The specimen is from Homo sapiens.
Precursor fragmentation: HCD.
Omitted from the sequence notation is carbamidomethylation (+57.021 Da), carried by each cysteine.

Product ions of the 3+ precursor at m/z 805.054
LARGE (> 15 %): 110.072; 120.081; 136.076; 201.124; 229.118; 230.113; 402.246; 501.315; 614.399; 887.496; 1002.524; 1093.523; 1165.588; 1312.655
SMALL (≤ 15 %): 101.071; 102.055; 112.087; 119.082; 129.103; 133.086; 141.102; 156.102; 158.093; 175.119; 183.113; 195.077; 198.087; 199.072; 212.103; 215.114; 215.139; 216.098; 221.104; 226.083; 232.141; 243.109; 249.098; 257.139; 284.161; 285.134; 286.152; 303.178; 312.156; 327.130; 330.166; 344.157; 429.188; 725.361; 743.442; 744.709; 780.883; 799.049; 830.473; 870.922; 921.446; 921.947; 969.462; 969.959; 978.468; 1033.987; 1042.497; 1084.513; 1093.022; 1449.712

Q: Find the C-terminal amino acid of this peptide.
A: R, that is, arginine.

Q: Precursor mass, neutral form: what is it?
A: It comes to 2412.140 Da, via (m/z − 1.00728) × 3.

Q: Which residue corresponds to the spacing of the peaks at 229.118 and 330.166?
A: A difference of 101.048 is observed; it matches threonine (T), residue mass 101.048.

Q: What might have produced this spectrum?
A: {"DLTQNTYQHFYDGSEIVVAGR": "99%"}

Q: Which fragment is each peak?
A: 201.124 -> a2, 110.072 -> immonium H, 501.315 -> y5, 887.496 -> y9, 229.118 -> b2, 136.076 -> immonium Y, 402.246 -> y4, 1165.588 -> y11, 614.399 -> y6, 1002.524 -> y10, 120.081 -> immonium F, 1312.655 -> y12, 230.113 -> internal-TQ, 1093.523 -> y19^2 M+1, 175.119 -> y1, 978.468 -> y17^2, 303.178 -> y3, 101.071 -> immonium Q, 330.166 -> b3, 1093.022 -> y19^2, 743.442 -> y7, 312.156 -> b3-18, 1033.987 -> y18-17^2, 285.134 -> internal-HF, 921.947 -> y16^2 M+1, 1449.712 -> y13, 216.098 -> internal-NT, 158.093 -> y1-17, 232.141 -> y2, 830.473 -> y8, 725.361 -> y13^2, 286.152 -> y3-17, 1042.497 -> y18^2, 969.959 -> y17-17^2, 257.139 -> internal-HF-28, 921.446 -> y16^2, 215.114 -> y2-17, 212.103 -> internal-TQ-18, 870.922 -> y15^2, 1084.513 -> y19-17^2, 198.087 -> internal-NT-18, 780.883 -> y14-17^2, 215.139 -> internal-LT, 102.055 -> immonium E, 243.109 -> internal-QN, 799.049 -> precursor-18^3, 112.087 -> immonium R-17, 344.157 -> internal-TQN, 429.188 -> internal-YQH, 969.462 -> y17-18^2

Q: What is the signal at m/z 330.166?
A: The peak at m/z 330.166 is b3: the first 3 residues (DLT), charge 1+.

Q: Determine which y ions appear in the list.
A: y1, y2, y3, y4, y5, y6, y7, y8, y9, y10, y11, y12, y13, y15, y16, y17, y18 and y19.

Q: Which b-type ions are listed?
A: b2 and b3.